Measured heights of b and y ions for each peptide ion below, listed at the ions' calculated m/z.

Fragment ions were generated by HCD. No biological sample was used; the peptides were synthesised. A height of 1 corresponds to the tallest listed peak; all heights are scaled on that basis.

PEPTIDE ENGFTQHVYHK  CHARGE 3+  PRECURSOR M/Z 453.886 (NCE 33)
MZ=147.11|INT=1.000 <y1>
MZ=284.17|INT=0.704 <y2>
MZ=342.18|INT=0.412 <y5²⁺>
MZ=406.21|INT=0.089 <y6²⁺>
MZ=447.24|INT=0.776 <y3>
MZ=456.74|INT=0.990 <y7²⁺>
MZ=530.27|INT=0.140 <y8²⁺>
MZ=546.30|INT=0.481 <y4>
MZ=558.78|INT=0.273 <y9²⁺>
MZ=683.36|INT=0.689 <y5>
MZ=811.42|INT=0.180 <y6>
MZ=912.47|INT=0.235 <y7>

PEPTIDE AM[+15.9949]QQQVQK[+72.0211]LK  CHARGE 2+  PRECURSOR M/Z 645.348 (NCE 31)
MZ=147.11|INT=0.972 <y1>
MZ=219.08|INT=0.386 <b2>
MZ=260.20|INT=0.353 <y2>
MZ=347.14|INT=0.217 <b3>
MZ=460.31|INT=0.529 <y3>
MZ=475.20|INT=0.059 <b4>
MZ=536.31|INT=0.016 <y8²⁺>
MZ=588.37|INT=0.400 <y4>
MZ=603.26|INT=0.087 <b5>
MZ=609.83|INT=0.027 <y9²⁺>
MZ=687.44|INT=0.840 <y5>
MZ=702.32|INT=0.061 <b6>
MZ=815.50|INT=1.000 <y6>
MZ=943.56|INT=0.440 <y7>
MZ=1071.62|INT=0.729 <y8>
MZ=1143.58|INT=0.011 <b9>

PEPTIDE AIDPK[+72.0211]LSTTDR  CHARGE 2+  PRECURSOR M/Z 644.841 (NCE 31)
MZ=175.12|INT=0.404 <y1>
MZ=185.13|INT=0.313 <b2>
MZ=290.14|INT=0.018 <y5²⁺>
MZ=290.15|INT=0.018 <y2>
MZ=300.16|INT=0.183 <b3>
MZ=391.19|INT=0.021 <y3>
MZ=397.21|INT=0.023 <b4>
MZ=399.22|INT=0.009 <b7²⁺>
MZ=446.74|INT=0.014 <y7²⁺>
MZ=492.24|INT=0.037 <y4>
MZ=495.27|INT=1.000 <y8²⁺>
MZ=552.78|INT=0.129 <y9²⁺>
MZ=557.78|INT=0.010 <b10²⁺>
MZ=579.27|INT=0.336 <y5>
MZ=597.32|INT=0.016 <b5>
MZ=692.36|INT=0.287 <y6>
MZ=710.41|INT=0.006 <b6>
MZ=892.47|INT=0.114 <y7>
MZ=989.53|INT=0.438 <y8>
MZ=1104.55|INT=0.194 <y9>

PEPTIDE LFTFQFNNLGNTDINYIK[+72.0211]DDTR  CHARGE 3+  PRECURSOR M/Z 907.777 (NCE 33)
MZ=175.12|INT=0.236 <y1>
MZ=261.16|INT=0.301 <b2>
MZ=276.17|INT=0.910 <y2>
MZ=353.67|INT=0.028 <y5²⁺>
MZ=362.21|INT=0.168 <b3>
MZ=391.19|INT=0.281 <y3>
MZ=410.21|INT=0.030 <y6²⁺>
MZ=506.22|INT=0.317 <y4>
MZ=509.28|INT=0.043 <b4>
MZ=637.33|INT=0.098 <b5>
MZ=706.34|INT=0.897 <y5>
MZ=784.40|INT=0.062 <b6>
MZ=819.42|INT=0.842 <y6>
MZ=898.45|INT=0.034 <b7>
MZ=982.48|INT=0.572 <y7>
MZ=1012.49|INT=0.082 <b8>
MZ=1096.53|INT=1.000 <y8>
MZ=1108.55|INT=0.074 <b18²⁺>
MZ=1125.57|INT=0.109 <b9>
MZ=1182.59|INT=0.070 <b10>
MZ=1209.61|INT=0.288 <y9>
MZ=1324.64|INT=0.255 <y10>
MZ=1425.69|INT=0.106 <y11>
MZ=1539.73|INT=0.060 <y12>
MZ=1596.75|INT=0.090 <y13>

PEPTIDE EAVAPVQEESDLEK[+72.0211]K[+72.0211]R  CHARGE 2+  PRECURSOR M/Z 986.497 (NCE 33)
MZ=175.12|INT=0.238 <y1>
MZ=201.09|INT=0.672 <b2>
MZ=300.16|INT=0.513 <b3>
MZ=371.19|INT=0.094 <b4>
MZ=375.24|INT=0.143 <y2>
MZ=468.25|INT=0.025 <b5>
MZ=567.31|INT=0.035 <b6>
MZ=575.35|INT=0.299 <y3>
MZ=704.39|INT=0.184 <y4>
MZ=801.40|INT=0.215 <y12²⁺>
MZ=817.48|INT=0.420 <y5>
MZ=836.92|INT=0.047 <y13²⁺>
MZ=932.50|INT=0.162 <y6>
MZ=1019.54|INT=0.429 <y7>
MZ=1148.58|INT=0.497 <y8>
MZ=1277.62|INT=0.533 <y9>
MZ=1405.68|INT=0.357 <y10>
MZ=1504.75|INT=0.221 <y11>
MZ=1601.80|INT=1.000 <y12>
MZ=1672.84|INT=0.095 <y13>

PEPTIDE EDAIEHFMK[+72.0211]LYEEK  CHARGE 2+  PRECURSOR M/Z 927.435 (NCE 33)
MZ=147.11|INT=0.737 <y1>
MZ=245.08|INT=0.563 <b2>
MZ=276.16|INT=0.643 <y2>
MZ=316.11|INT=1.000 <b3>
MZ=405.20|INT=0.341 <y3>
MZ=429.20|INT=0.090 <b4>
MZ=558.24|INT=0.118 <b5>
MZ=568.26|INT=0.603 <y4>
MZ=587.27|INT=0.113 <b9²⁺>
MZ=648.82|INT=0.319 <y9²⁺>
MZ=681.35|INT=0.324 <y5>
MZ=695.30|INT=0.405 <b6>
MZ=805.40|INT=0.167 <y12²⁺>
MZ=842.37|INT=0.444 <b7>
MZ=862.91|INT=0.103 <y13²⁺>
MZ=881.46|INT=0.237 <y6>
MZ=973.41|INT=0.307 <b8>
MZ=1012.50|INT=0.562 <y7>
MZ=1159.57|INT=0.479 <y8>
MZ=1173.52|INT=0.607 <b9>
MZ=1286.61|INT=0.513 <b10>
MZ=1296.63|INT=0.457 <y9>
MZ=1425.67|INT=0.388 <y10>
MZ=1449.67|INT=0.147 <b11>
MZ=1578.71|INT=0.136 <b12>